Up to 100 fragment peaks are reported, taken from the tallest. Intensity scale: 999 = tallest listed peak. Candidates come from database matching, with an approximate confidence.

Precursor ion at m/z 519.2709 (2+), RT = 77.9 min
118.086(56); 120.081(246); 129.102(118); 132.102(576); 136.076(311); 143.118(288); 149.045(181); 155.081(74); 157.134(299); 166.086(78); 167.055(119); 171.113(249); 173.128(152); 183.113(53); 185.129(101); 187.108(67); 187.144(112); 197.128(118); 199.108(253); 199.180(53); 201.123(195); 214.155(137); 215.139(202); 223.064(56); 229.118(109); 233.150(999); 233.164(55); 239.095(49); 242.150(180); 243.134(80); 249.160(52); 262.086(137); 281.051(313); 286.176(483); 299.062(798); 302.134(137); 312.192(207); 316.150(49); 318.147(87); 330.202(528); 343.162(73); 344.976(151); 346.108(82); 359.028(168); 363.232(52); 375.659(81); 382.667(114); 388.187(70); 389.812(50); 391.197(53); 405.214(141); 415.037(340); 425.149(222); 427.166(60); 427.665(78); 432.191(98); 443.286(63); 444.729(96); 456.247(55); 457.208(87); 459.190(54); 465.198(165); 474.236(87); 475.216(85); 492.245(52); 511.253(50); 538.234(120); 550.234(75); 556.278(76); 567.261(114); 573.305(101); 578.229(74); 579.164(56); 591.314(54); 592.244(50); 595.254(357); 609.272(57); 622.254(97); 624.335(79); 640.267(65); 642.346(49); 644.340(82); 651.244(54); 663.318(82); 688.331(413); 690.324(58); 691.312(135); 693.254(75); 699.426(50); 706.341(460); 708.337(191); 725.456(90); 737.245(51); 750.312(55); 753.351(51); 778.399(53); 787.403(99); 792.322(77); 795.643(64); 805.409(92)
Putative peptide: AVM[Oxidation]NYLPTL
Reliability: 0.99
Chemical formula: C47H76N10O14S
Precursor mass error: +0.9 ppm
Backbone bonds with an ion: 7 of 8
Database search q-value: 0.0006
Source protein: 5'-3' exonuclease PLD3 (PLD3, Q8IV08)
Protein positions: 325-333
Protein's organism: Homo sapiens
Measured neutral mass: 1036.527 Da
Residues the ladder does not order: A1-V2
Assigned peaks: 132.102: y1 | 233.150: y2 | 330.202: y3 | 443.286: y4 | 171.113: b2 | 318.147: b3 | 432.191: b4 | 595.254: b5 | 708.337: b6 | 215.139: y2-H2O | 312.192: y3-H2O | 578.229: b5-NH3 | 644.340: b6-CH4SO | 690.324: b6-H2O | 691.312: b6-NH3 | 143.118: a2 | 567.261: a5 | 391.197: internal NYL | 425.149: internal M[Oxidation]NY | 538.234: internal M[Oxidation]NYL | 136.076: Y immonium

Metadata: The sample analysed here came from Homo sapiens. Recorded for this sample: extract: HLA-I bound peptides (immunoprecipitation). No protease was used to prepare these peptides. MS instrument: Orbitrap Fusion Lumos | fragmentation: HCD.